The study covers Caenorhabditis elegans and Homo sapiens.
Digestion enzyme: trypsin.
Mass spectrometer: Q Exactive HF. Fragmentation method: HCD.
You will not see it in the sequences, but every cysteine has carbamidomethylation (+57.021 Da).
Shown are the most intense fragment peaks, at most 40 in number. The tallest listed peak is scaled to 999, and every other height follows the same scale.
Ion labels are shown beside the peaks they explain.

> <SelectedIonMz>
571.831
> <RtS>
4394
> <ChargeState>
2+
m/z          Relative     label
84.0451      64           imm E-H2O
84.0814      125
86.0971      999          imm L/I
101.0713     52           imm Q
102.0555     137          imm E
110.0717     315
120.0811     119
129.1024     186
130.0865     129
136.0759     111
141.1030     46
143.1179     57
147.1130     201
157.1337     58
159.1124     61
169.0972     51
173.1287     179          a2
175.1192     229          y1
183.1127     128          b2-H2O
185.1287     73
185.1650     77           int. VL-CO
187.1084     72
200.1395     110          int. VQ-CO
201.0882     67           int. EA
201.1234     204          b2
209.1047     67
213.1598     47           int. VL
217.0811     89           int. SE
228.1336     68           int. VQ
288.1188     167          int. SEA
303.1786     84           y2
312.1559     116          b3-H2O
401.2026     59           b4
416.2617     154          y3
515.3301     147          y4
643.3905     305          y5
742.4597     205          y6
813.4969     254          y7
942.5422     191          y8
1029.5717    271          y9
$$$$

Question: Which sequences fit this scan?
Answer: ISEAVQVLQR
Estimated confidence: 99%
Close rivals: none close

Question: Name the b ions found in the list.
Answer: b2 and b4.

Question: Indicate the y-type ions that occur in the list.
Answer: y1, y2, y3, y4, y5, y6, y7, y8 and y9.